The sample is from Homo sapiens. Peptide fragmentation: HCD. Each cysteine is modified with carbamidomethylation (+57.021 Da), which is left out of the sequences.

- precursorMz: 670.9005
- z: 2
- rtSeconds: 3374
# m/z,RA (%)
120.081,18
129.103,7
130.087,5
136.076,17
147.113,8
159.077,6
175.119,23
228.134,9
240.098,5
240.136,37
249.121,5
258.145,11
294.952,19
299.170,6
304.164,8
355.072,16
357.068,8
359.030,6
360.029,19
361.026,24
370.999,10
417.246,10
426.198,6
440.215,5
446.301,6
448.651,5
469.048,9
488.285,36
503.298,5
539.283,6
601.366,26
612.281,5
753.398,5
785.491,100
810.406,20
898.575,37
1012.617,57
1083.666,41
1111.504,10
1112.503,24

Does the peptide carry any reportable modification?
No modification to report.

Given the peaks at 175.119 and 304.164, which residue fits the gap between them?
Observed 129.045, residue mass 129.043, matched to glutamate (E).

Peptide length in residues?
Residue count: 13.

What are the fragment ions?
- y1, 175.119
- y2, 304.164
- y3, 417.246
- y4, 488.285
- y5, 601.366
- y7, 785.491
- y8, 898.575
- y9, 1012.617
- y10, 1083.666
- b2, 159.077
- b3, 258.145
- b3-H2O, 240.136
- b5-NH3, 426.198
- b6-NH3, 539.283
- NL internal, 228.134
- ANL internal, 299.170

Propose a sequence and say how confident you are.
#1 ASVANLLAIAIER	0.99

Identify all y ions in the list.
y1, y2, y3, y4, y5, y7, y8, y9 and y10.

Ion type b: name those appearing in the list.
b2 and b3.

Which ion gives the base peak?
The ion y7 accounts for m/z 785.491: the last 7 residues (LAIAIER), charge 1+.

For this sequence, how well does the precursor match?
Theoretical m/z 670.8985; mass error +3.1 ppm.